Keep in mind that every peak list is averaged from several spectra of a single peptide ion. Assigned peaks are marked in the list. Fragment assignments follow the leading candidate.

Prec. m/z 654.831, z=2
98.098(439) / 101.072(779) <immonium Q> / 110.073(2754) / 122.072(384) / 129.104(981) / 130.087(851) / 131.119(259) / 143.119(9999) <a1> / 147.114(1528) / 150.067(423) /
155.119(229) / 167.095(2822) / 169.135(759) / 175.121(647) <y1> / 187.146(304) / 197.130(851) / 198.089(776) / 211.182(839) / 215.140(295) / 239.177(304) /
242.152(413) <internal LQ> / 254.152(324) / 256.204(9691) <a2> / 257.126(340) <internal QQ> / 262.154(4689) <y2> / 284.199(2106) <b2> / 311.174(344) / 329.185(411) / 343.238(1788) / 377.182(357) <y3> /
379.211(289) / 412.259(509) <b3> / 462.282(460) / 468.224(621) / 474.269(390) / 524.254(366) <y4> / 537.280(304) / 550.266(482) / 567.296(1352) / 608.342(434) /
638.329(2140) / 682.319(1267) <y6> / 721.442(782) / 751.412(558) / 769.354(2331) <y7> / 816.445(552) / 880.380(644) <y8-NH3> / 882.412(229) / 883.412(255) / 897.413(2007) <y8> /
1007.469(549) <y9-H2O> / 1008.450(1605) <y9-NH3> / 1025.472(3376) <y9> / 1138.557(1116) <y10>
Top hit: [Carbamidomethyl]-LLQQSGTFDSR
Confidence in the match: near certain, 99%
Not ruled out: none
PTMs: carbamidomethylation on the N-terminus
Chemical formula: C55H89N17O20
Monoisotopic mass: 1307.6470 Da
Intensity explained: 62%
Backbone bonds with an ion: 9 of 10
From protein: Large ribosomal subunit assembly factor BipA (bipA, P0DTT0)
Species: Escherichia coli
Residues whose order the peaks leave open: G6-T7

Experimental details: Taxonomy: Escherichia coli. Fragmentation | HCD.